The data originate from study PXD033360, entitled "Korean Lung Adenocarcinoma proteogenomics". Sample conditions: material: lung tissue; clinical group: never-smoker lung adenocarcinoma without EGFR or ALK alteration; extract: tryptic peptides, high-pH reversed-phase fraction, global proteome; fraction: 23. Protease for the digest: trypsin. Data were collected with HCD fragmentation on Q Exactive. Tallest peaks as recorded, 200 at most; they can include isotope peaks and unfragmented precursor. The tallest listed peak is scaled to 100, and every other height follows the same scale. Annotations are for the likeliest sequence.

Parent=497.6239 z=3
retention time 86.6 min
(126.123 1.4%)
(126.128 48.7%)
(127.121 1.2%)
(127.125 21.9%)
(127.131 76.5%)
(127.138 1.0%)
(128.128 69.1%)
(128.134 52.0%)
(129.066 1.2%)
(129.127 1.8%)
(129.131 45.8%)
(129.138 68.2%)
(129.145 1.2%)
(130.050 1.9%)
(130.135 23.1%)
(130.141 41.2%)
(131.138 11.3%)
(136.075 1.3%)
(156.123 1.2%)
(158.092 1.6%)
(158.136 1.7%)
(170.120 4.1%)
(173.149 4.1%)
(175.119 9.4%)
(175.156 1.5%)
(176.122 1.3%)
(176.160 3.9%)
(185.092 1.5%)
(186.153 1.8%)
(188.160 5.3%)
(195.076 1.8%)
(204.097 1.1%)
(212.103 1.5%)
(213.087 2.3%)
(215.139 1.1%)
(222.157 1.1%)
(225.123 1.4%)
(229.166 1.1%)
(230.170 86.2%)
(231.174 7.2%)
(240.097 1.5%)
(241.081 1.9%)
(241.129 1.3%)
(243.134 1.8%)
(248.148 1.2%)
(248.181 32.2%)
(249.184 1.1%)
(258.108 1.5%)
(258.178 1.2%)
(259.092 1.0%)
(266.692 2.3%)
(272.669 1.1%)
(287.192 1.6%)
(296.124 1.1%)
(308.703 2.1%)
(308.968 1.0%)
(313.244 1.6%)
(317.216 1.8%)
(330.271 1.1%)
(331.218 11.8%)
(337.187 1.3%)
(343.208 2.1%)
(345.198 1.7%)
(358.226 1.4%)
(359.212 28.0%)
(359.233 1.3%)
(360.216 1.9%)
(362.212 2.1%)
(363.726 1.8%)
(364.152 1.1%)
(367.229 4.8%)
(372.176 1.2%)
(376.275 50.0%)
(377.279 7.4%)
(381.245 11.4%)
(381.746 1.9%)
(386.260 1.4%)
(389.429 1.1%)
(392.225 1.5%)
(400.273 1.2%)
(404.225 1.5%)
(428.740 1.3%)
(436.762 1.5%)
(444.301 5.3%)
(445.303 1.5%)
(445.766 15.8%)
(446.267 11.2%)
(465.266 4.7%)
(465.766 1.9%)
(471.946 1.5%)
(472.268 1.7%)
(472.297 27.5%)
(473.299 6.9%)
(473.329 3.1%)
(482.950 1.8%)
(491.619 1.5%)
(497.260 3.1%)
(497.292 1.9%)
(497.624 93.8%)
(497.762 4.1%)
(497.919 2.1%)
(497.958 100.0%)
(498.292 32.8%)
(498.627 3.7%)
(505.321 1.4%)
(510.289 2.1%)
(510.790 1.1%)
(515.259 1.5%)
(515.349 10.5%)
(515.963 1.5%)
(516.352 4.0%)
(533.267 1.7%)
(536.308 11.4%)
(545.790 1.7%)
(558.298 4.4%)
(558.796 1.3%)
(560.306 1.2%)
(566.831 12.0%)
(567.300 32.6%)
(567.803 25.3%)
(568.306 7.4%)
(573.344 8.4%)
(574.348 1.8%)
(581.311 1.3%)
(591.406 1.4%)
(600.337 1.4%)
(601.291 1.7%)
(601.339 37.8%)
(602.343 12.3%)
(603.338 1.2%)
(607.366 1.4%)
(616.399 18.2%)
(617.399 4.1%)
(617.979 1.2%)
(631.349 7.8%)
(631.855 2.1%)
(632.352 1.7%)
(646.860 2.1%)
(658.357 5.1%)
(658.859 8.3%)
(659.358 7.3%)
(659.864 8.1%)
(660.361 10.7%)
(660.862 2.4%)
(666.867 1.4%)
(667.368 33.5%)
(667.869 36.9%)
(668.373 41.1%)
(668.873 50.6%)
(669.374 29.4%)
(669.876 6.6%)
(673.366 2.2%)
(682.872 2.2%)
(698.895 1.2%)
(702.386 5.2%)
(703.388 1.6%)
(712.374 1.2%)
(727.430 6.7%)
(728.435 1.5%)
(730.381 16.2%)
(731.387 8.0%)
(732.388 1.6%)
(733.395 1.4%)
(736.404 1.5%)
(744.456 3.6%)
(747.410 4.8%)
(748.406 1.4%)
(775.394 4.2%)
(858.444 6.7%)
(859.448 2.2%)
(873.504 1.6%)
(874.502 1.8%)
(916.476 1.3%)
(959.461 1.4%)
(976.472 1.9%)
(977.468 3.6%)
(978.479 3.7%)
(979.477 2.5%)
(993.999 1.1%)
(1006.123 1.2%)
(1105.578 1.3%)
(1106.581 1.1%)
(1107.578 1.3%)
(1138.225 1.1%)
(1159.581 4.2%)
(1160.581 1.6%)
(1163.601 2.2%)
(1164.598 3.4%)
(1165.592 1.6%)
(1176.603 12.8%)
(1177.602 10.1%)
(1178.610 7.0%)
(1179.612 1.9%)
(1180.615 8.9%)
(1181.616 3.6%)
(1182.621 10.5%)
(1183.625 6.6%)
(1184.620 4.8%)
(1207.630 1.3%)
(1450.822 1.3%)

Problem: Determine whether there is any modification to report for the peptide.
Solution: Yep: a TMT 6/10/11-plex tag on the N-terminus and a TMT 6/10/11-plex tag on K8.

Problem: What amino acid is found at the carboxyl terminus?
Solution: It is lysine (K).

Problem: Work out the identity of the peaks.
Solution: 376.28 y1 +K[TMT6plex]; 266.69 y2²⁺ +R; 317.22 y3²⁺ +T; 381.25 y4²⁺ +Q; 445.77 y5²⁺ +E; 510.29 y6²⁺ +E; 566.83 y7²⁺ +L; 359.21 b1 +[TMT6plex]-E; 472.30 b2 +L; 601.34 b3 +E; 730.38 b4 +E; 858.44 b5 +Q; 558.30 b7²⁺ +TR; 515.35 y2-NH3; 258.18 y2-NH3²⁺; 616.40 y3-NH3; 308.70 y3-NH3²⁺; 744.46 y4-NH3; 873.50 y5-NH3; 436.76 y5-H2O²⁺; 712.37 b4-H2O; 331.22 a1; 444.30 a2; 573.34 a3; 702.39 a4; 491.62 p-H2O³⁺; 497.62 p³⁺; 372.18 int. LEE; 515.26 int. EQTR; 230.17 whole tag; 126.12 tag reporter; 126.13 tag reporter; 127.12 tag reporter; 127.13 tag reporter; 127.13 tag reporter; 127.14 tag reporter; 128.13 tag reporter; 128.13 tag reporter; 129.13 tag reporter; 129.13 tag reporter; 129.14 tag reporter; 129.15 tag reporter; 130.14 tag reporter; 130.14 tag reporter; 131.14 tag reporter; 231.17 whole tag iso1; 360.22 b1 iso1; 377.28 y1 iso1; 381.75 y4²⁺ iso1; 445.30 a2 iso1; 446.27 y5²⁺ iso1; 473.30 b2 iso1; 497.96 p³⁺ iso1; 498.29 p³⁺ iso2; 498.63 p³⁺ iso3; 510.79 y6²⁺ iso1; 516.35 y2-NH3 iso1; 558.80 b7²⁺ iso1; 574.35 a3 iso1; 602.34 b3 iso1; 617.40 y3-NH3 iso1; 703.39 a4 iso1; 731.39 b4 iso1; 732.39 b4 iso2; 733.40 b4 iso3; 859.45 b5 iso1

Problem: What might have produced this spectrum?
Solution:
* [TMT6plex]-ELEEQTRK[TMT6plex] (secure)

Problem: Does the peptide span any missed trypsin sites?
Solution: 1 missed: after R7.